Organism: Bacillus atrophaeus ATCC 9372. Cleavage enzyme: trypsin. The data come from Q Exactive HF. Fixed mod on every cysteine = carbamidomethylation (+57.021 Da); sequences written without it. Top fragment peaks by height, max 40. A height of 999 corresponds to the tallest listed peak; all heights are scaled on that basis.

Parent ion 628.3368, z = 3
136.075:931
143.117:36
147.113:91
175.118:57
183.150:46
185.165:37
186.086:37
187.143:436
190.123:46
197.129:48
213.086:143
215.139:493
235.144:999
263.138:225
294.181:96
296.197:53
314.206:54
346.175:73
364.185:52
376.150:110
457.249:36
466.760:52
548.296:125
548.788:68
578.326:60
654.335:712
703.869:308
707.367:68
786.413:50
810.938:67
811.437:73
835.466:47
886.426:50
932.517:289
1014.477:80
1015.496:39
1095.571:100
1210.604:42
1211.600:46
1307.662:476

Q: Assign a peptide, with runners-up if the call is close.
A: YVTIVPDYPKEGVQFK
Conf.: 0.99

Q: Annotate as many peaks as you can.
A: 147.113 y1 +K; 294.181 y2 +F; 578.326 y5 +GVQ; 707.367 y6 +E; 835.466 y7 +K; 932.517 y8 +P; 466.760 y8(2+); 1095.571 y9 +Y; 548.296 y9(2+); 1210.604 y10 +D; 1307.662 y11 +P; 654.335 y11(2+); 703.869 y12(2+) +V; 810.938 y14(2+) +TI; 263.138 b2 +YV; 364.185 b3 +T; 346.175 b3-H2O; 786.413 b14-H2O(2+); 235.144 a2; 187.143 int TI-CO; 197.129 int VP; 213.086 int PD; 215.139 int TI; 296.197 int VTI-H2O; 314.206 int VTI; 376.150 int PDY; 136.075 imm. Y; 811.437 y14(2+) M+1; 1211.600 y10 M+1

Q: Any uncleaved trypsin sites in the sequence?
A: No cut occurred after K10, so the count is 1.

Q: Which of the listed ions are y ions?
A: y1, y2, y5, y6, y7, y8, y9, y10, y11, y12 and y14.

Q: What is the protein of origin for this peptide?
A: Adenine phosphoribosyltransferase (apt, A0ABM5LZE5), residues 6 to 21.